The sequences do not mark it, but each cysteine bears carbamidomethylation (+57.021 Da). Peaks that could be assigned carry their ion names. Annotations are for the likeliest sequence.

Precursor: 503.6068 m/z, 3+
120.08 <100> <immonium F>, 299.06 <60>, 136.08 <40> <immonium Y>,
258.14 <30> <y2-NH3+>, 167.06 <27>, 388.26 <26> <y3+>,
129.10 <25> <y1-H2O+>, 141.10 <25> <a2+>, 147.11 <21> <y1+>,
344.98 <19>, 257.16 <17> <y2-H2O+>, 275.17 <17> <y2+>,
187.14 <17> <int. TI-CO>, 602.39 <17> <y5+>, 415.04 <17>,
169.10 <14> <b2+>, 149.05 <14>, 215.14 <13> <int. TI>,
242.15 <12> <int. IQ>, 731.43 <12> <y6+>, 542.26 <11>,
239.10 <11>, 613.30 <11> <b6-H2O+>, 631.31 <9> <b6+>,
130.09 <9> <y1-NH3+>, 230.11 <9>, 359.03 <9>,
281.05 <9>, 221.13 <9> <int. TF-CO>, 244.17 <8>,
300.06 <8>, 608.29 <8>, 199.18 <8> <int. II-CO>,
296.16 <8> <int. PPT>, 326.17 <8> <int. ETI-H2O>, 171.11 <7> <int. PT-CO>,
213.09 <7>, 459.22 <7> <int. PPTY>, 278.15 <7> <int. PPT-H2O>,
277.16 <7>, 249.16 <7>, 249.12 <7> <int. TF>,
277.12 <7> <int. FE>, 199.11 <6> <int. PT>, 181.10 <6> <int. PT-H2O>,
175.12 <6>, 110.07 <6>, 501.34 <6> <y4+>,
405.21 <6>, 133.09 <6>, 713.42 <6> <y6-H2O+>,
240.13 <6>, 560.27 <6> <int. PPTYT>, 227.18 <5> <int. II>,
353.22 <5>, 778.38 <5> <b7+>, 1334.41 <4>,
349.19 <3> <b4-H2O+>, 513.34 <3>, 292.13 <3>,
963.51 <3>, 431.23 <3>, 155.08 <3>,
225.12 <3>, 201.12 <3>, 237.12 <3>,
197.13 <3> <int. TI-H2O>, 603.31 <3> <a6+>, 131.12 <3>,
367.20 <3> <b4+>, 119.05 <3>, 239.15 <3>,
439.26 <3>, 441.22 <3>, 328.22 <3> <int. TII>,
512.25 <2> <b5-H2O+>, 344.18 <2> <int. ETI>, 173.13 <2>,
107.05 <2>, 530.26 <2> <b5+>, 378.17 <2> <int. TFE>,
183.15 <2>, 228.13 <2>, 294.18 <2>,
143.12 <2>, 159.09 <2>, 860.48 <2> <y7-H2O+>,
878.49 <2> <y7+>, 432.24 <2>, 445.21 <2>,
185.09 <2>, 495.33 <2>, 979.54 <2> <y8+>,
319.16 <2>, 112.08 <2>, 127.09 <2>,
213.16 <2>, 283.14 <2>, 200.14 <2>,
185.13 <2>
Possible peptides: {"APPTYTFETIIQK": 0.99}
Modifications: none; Elemental formula: C71H109N15O21; Calculated monoisotopic mass: 1507.7922 Da; Error: +4.2 ppm; Explained intensity: 62%; Backbone bonds with an ion: 10 of 12; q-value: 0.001; Protein match: Beta-lactamase-related domain-containing protein (SMACR_00017, A0A8S8ZJY4); Position in protein: 99-111; Measured neutral mass: 1507.799 Da; Cleavage: one end was not made by the enzyme; Order not fixed by the main ion series: A1-P2, P3-T4

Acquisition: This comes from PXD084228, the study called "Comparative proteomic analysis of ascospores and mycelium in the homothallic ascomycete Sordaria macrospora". Material from Sordaria macrospora was analysed. Sample details: genotype: wild type; medium: SWG medium. The enzyme used for digestion was trypsin. Instrument: Q Exactive HF, HCD.